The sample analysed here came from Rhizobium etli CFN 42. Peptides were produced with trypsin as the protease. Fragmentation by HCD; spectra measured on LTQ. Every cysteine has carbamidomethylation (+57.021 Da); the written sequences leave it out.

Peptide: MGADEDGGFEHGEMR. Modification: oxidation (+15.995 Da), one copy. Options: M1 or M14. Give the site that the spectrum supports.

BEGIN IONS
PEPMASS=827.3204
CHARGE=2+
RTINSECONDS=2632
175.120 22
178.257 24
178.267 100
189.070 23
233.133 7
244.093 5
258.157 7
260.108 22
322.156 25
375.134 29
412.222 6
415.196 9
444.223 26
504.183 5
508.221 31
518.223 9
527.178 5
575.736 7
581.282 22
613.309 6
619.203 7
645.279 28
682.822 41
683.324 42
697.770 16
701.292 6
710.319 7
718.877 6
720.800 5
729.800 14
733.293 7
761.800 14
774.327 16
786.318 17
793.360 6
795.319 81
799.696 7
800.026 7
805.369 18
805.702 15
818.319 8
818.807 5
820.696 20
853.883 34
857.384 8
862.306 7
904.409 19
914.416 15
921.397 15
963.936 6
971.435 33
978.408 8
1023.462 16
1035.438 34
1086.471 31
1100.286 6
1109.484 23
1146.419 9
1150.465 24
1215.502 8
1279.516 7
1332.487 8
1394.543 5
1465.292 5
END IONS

So it is M14: MGADEDGGFEHGEM(ox)R. The observation of b4 at 375.134, y4 at 508.221 and y9 at 1035.438 is consistent with M14 and inconsistent with M1.

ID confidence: very high, 99%
Fragment annotation: 175.120 y1, 189.070 b2, 244.093 int. GAD, 258.157 y2-CH4SO, 260.108 b3, 322.156 y2, 375.134 b4, 444.223 y4-CH4SO, 504.183 b5, 508.221 y4, 518.223 y9^2, 575.736 y10^2, 581.282 y5-CH4SO, 619.203 b6, 645.279 y5, 697.770 y12^2, 701.292 y13-CH4SO^2, 729.800 y14-CH4SO^2, 733.293 y13^2, 761.800 y14^2, 774.327 y6, 795.319 precursor-CH4SO^2, 818.319 precursor-H2O^2, 818.807 precursor-NH3^2, 862.306 b9-H2O, 914.416 y8-CH4SO, 921.397 y7, 971.435 y9-CH4SO, 978.408 y8, 1035.438 y9, 1086.471 y10-CH4SO, 1146.419 b11, 1150.465 y10, 1215.502 y11-CH4SO, 1279.516 y11, 1332.487 b13, 1394.543 y12